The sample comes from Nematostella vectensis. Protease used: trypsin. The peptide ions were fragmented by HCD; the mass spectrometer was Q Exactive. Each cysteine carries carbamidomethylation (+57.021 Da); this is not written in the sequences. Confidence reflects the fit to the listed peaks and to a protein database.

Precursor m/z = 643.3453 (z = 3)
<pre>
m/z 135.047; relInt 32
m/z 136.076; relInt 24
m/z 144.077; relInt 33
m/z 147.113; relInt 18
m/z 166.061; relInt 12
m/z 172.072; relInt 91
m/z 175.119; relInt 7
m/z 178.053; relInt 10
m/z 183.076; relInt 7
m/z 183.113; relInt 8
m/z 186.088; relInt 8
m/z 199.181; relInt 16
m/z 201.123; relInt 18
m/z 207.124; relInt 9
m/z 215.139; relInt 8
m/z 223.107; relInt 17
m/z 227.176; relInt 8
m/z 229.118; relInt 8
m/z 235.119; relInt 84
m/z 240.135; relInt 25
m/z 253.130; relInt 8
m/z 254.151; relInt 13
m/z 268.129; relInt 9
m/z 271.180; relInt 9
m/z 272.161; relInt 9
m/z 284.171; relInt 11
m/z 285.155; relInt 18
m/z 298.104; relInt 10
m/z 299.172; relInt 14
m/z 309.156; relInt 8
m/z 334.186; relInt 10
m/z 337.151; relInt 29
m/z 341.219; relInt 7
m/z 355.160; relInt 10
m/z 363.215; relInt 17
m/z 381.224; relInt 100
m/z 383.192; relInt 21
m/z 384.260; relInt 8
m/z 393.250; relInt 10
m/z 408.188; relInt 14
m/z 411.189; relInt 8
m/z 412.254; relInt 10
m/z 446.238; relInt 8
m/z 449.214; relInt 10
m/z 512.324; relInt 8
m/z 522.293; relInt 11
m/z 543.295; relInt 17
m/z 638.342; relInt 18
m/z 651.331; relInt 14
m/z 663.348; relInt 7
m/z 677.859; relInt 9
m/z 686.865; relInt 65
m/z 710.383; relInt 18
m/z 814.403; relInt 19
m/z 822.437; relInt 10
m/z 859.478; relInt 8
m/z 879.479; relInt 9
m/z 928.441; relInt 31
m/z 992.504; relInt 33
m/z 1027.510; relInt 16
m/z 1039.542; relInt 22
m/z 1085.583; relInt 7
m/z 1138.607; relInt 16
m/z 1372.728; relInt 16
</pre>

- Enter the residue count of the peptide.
  A total of 17 residues.

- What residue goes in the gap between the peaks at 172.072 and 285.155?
  The observed gap, 113.083, agrees with the residue mass of leucine or isoleucine (L/I), 113.084.

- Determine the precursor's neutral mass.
  With 1.00728 as the proton mass, (m/z − 1.00728) × 3 = 1927.014 Da.

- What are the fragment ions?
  {"147.113": "y1", "284.171": "y2", "381.224": "y3", "710.383": "y6", "1039.542": "y9", "1138.607": "y10", "638.342": "y11 2+", "1372.728": "y12", "686.865": "y12 2+", "822.437": "y15 2+", "172.072": "b1", "285.155": "b2", "363.215": "y3-H2O", "677.859": "y12-H2O 2+", "268.129": "b2-NH3", "355.160": "b3-NH3", "144.077": "a1", "254.151": "int. LSA-H2O", "272.161": "int. LSA", "334.186": "int. PHV", "449.214": "int. PHVD", "663.348": "int. PHVDTI"}

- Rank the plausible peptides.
  (carb)-QLSAIPHVDTITIDPHK
Chance of being right: 0.85
Competing matches: n/a